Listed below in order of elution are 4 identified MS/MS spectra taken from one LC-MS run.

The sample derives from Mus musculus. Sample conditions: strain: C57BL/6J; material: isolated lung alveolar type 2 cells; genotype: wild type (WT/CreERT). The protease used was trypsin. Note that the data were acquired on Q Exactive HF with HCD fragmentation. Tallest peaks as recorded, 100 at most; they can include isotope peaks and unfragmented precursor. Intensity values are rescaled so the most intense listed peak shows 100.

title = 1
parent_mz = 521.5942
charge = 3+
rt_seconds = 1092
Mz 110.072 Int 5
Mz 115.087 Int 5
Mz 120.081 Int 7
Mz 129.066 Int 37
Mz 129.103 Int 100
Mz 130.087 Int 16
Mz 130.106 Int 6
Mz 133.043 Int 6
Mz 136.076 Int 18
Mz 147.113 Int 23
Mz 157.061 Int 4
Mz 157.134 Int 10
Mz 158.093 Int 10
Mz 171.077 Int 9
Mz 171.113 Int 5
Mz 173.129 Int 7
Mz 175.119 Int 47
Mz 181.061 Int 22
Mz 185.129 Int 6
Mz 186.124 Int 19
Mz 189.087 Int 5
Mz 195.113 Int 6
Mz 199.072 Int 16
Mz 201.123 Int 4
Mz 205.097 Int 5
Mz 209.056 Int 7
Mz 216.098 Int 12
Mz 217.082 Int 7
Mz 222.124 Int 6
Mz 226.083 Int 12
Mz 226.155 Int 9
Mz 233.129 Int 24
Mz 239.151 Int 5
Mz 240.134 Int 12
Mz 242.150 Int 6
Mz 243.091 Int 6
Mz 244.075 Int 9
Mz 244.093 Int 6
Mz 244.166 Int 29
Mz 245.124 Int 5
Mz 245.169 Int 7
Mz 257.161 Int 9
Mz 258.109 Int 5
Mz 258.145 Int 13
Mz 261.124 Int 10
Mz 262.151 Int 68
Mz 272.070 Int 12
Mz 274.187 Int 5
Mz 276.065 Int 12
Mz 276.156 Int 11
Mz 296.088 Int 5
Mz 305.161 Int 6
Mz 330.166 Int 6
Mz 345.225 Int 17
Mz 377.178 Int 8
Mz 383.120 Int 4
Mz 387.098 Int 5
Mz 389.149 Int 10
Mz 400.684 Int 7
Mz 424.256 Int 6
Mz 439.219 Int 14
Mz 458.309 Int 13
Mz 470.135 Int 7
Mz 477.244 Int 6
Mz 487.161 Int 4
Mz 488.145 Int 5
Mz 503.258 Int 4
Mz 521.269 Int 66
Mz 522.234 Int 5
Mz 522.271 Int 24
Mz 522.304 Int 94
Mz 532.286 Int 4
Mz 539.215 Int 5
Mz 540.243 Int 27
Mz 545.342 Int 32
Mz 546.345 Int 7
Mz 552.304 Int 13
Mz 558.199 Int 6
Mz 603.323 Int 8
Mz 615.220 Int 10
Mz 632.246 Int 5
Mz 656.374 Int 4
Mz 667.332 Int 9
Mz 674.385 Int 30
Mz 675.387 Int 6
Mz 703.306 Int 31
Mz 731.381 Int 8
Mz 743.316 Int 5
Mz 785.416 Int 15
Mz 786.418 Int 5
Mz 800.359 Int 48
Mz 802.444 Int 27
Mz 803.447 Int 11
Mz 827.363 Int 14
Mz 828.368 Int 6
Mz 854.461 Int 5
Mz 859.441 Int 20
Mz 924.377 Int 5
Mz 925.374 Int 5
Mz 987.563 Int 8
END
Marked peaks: immonium C(cam) 133.04 | y1-NH3 158.09 | y1 175.12 | y2-NH3 257.16 | b2-NH3 272.07 | y2 274.19 | internal ESI 330.17 | y3 345.23 | b3-NH3 387.10 | y4 458.31 | b4-H2O 487.16 | b4-NH3 488.15 | y5 545.34 | y5 isotope 546.35 | b5-H2O 558.20 | b6-H2O 615.22 | y6-H2O 656.37 | y6 674.39 | y6 isotope 675.39 | b7-H2O 743.32 | y7-NH3 785.42 | y7-NH3 isotope 786.42 | y7 802.44 | y7 isotope 803.45 | y9 987.56
Possible peptides:
1) QC(cam)DTAGKQESIAVR | 0.99
Cleavages seen: 8 of 13 | Taxon: Mus musculus

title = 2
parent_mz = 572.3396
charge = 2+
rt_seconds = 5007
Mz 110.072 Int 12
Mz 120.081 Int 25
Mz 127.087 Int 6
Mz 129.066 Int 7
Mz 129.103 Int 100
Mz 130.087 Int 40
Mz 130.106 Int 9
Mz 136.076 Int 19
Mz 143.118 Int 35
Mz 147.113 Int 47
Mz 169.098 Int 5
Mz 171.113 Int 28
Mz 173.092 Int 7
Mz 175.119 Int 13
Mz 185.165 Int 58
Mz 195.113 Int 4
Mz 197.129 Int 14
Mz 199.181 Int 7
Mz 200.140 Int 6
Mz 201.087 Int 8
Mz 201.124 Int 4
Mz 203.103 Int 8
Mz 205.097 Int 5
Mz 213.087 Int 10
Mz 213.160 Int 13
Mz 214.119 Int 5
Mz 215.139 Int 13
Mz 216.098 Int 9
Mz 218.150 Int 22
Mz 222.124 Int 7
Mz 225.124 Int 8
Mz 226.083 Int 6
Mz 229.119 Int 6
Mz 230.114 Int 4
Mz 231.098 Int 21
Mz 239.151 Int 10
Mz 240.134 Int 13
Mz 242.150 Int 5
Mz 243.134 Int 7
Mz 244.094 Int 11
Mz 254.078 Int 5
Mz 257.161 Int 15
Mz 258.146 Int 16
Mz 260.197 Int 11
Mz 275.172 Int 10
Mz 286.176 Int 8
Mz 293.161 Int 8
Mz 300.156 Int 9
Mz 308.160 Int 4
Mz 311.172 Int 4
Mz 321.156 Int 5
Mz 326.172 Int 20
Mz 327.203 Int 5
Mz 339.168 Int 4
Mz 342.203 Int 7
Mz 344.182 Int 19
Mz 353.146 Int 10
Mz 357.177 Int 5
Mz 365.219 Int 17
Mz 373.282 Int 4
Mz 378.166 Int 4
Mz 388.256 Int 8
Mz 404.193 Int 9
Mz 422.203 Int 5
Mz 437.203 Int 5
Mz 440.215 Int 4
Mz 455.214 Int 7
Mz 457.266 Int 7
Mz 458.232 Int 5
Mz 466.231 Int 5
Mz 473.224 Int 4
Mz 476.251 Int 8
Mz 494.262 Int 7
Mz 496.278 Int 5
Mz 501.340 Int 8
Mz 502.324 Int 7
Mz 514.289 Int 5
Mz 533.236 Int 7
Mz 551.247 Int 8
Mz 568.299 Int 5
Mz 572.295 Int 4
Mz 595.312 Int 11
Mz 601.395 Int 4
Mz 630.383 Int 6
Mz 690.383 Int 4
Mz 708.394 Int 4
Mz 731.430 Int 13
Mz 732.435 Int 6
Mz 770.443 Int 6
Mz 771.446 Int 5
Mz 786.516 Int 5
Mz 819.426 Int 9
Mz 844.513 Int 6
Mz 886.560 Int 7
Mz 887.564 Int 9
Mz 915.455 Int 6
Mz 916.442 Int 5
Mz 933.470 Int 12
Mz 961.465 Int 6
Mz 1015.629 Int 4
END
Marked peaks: y1-H2O 129.10 | y1-NH3 130.09 | y1-H2O isotope 130.11 | a2 143.12 | y1 147.11 | b2 171.11 | y2-H2O 257.16 | y2-NH3 258.15 | y2 275.17 | b3 300.16 | internal EIT-H2O 326.17 | internal EIT 344.18 | y3 388.26 | internal ITEL 457.27 | internal EITE 473.22 | b5-H2O 496.28 | y4 501.34 | b5 514.29 | y5 630.38 | y6 731.43 | y6 isotope 732.44 | y7 844.51
Possible peptides:
1) VAEITELIQK | 0.99
Cleavages seen: 8 of 9 | Taxon: Mus musculus

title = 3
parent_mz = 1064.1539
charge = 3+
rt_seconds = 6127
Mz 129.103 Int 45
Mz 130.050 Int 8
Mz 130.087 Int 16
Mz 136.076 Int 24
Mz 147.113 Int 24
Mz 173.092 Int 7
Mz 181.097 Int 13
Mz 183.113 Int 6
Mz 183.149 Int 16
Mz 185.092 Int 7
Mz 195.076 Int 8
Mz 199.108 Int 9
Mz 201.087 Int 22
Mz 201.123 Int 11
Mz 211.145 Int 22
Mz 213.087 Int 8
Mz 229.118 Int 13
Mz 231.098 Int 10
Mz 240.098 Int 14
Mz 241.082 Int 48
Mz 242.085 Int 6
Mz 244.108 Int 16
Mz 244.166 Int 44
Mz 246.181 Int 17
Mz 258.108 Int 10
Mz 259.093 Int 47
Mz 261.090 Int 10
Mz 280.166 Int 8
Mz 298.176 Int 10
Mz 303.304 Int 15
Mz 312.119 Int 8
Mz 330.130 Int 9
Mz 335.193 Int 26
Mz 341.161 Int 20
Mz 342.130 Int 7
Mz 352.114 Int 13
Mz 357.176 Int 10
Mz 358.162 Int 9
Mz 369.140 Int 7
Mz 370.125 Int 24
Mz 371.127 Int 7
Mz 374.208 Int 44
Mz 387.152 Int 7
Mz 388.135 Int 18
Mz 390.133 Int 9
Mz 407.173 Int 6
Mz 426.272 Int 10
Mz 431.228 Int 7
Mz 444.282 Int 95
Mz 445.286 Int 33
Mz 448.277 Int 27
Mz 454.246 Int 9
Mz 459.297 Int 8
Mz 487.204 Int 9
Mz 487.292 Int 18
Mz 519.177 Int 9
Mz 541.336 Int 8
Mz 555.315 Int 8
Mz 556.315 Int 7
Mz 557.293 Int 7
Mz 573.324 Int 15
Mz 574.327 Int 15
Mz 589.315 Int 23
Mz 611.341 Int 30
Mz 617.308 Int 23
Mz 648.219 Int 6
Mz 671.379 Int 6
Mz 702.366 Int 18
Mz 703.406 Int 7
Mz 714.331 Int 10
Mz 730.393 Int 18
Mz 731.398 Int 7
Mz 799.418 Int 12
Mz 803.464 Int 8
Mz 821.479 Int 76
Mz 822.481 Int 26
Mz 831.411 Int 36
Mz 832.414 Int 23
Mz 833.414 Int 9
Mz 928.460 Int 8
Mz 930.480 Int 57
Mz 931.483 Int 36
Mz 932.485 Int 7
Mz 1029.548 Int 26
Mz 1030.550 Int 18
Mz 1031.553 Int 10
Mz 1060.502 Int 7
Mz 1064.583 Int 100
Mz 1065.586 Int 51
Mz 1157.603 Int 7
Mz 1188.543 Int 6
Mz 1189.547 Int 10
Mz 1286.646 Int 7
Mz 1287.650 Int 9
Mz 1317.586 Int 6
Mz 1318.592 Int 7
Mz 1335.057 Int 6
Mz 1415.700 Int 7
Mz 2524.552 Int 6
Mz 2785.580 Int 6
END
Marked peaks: y1-H2O 129.10 | y1-NH3 130.09 | y1 147.11 | y2 246.18 | internal PTV-H2O 280.17 | internal PTV 298.18 | internal EEA-H2O 312.12 | internal EEA 330.13 | internal EQV 357.18 | internal EVE 358.16 | internal EEQ-H2O 369.14 | internal EEE-H2O 370.13 | internal EEE-H2O isotope 371.13 | internal EEQ 387.15 | internal EEE 388.14 | internal EEM 390.13 | y4-H2O 426.27 | y4 444.28 | y4 isotope 445.29 | internal EVEE 487.20 | internal EEEM 519.18 | b5 541.34 | y5-H2O 555.32 | y5 573.32 | y6 702.37 | b7 799.42 | y7 831.41 | y7 isotope 832.41 | y7 2nd isotope 833.41 | b8 928.46 | y8 930.48 | y8 isotope 931.48 | y8 2nd isotope 932.49 | y9 1029.55 | y9 isotope 1030.55 | y9 2nd isotope 1031.55 | y10 1157.60 | b10 1188.54 | y11 1286.65 | y11 isotope 1287.65 | b11 1317.59 | b11 isotope 1318.59 | y12 1415.70
Possible peptides:
1) IKAEVEEEMEEEEAEEEQVVEEEPTVK | 0.99
Cleavages seen: 16 of 26 | Taxon: Mus musculus

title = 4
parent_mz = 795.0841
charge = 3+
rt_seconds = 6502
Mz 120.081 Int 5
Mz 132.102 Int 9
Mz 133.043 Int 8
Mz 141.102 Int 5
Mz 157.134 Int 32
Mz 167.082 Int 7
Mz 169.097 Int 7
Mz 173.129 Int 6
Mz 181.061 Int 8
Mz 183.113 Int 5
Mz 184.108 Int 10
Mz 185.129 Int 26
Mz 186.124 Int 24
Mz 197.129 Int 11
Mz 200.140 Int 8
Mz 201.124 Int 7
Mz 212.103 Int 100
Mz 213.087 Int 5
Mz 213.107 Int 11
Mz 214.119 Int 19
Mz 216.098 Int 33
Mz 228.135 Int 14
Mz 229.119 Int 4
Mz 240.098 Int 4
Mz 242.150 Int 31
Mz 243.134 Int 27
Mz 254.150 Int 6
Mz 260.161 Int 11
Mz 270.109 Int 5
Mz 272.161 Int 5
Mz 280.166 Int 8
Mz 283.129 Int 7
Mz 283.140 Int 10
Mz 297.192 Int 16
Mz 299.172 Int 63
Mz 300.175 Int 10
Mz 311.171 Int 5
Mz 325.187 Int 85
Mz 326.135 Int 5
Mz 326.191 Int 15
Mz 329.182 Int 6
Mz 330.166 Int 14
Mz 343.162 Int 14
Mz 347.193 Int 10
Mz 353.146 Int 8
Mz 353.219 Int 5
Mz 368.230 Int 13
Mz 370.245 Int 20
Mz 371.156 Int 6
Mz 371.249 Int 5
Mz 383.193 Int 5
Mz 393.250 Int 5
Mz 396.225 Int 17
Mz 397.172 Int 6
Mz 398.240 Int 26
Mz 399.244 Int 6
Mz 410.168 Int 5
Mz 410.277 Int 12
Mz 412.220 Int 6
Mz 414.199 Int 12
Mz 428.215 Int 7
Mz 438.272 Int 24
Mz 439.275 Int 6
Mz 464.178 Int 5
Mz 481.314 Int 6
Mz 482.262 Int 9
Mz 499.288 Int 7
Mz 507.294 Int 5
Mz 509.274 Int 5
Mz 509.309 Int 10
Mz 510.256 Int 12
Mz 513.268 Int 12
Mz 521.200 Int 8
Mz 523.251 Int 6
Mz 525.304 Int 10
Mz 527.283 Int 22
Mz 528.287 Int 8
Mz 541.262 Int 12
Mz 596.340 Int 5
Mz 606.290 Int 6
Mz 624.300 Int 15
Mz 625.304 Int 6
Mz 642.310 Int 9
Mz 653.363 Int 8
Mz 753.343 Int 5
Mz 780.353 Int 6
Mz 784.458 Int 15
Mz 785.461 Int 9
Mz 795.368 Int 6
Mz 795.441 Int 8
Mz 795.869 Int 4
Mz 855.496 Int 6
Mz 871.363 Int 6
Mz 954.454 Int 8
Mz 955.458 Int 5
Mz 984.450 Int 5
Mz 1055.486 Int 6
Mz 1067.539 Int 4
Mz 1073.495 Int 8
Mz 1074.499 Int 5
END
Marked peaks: y1 132.10 | immonium C(cam) 133.04 | a2 157.13 | b2 185.13 | internal GTG 216.10 | y2-H2O 242.15 | y2-NH3 243.13 | internal TGL-H2O 254.15 | y2 260.16 | internal PDG 270.11 | internal TGL 272.16 | internal APN 283.14 | b3 299.17 | b3 isotope 300.18 | internal PNI 325.19 | internal PNI isotope 326.19 | y3-H2O 329.18 | y3-NH3 330.17 | internal NVE 343.16 | y3 347.19 | a4 370.25 | internal PDGT 371.16 | a4 isotope 371.25 | internal LAPN 396.23 | b4 398.24 | b4 isotope 399.24 | internal PNIL 438.27 | internal PNIL isotope 439.28 | a5 499.29 | b5-H2O 509.27 | b5-NH3 510.26 | internal PNILS 525.30 | b5 527.28 | b5 isotope 528.29 | internal PDGTGL 541.26 | internal PNILSQ 653.36 | y7 784.46 | y7 isotope 785.46 | y8 855.50 | b10 954.45 | b10 isotope 955.46 | b11 1067.54
Possible peptides:
1) ALNVEPDGTGLTC(cam)SLAPNILSQL | 0.98
Cleavages seen: 11 of 22 | Taxon: Mus musculus